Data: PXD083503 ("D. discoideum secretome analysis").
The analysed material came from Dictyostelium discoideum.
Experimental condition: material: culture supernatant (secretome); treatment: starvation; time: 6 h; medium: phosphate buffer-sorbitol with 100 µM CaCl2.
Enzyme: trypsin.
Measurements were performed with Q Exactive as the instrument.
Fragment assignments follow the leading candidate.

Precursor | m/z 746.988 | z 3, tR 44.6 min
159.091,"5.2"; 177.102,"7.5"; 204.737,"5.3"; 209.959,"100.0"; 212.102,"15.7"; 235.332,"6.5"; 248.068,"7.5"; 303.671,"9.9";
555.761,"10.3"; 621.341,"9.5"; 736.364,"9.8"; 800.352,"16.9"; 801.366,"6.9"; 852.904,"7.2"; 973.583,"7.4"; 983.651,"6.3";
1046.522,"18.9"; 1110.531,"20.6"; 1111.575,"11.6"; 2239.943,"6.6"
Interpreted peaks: 800.352 -> y6, 1110.531 -> y9, 555.761 -> y9^2, 248.068 -> b2, 736.364 -> y6-CH4SO, 1046.522 -> y9-CH4SO, 159.091 -> immonium W
Suggested sequence: SC[Carbamidomethyl]YTGWDTSAPNVDSM[Oxidation]YLR 60%
Observed mass: 2237.942 Da